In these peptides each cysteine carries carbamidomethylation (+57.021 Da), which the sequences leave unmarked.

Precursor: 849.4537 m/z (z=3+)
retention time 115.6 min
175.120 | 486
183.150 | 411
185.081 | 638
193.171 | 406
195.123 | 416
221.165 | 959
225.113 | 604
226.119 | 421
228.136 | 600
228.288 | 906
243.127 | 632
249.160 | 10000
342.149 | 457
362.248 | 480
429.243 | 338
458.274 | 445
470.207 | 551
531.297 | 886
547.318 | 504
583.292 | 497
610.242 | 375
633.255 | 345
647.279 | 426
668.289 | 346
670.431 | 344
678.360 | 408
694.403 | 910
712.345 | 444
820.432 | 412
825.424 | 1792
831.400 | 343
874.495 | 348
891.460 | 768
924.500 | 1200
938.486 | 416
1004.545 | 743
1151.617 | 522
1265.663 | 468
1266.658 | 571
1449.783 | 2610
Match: CVVQ[-17.0265]LELIQTIDNIVFFPATSR (confidence 50%)
Fragment annotation:
175.12	y1
470.21	b4
531.30	y5
583.29	b5
678.36	y6
712.35	b6
825.42	b7
924.50	y8
938.49	b8
1151.62	y10
1266.66	y11

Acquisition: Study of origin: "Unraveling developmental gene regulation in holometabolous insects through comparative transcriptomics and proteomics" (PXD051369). This sample is of Bombyx mori origin. Sample conditions: material: whole animal; time: pupa, day 3 post-pupation; stage: pupa. Cleaved with trypsin. MS2 spectra: HCD, acquired on Orbitrap Exploris 480.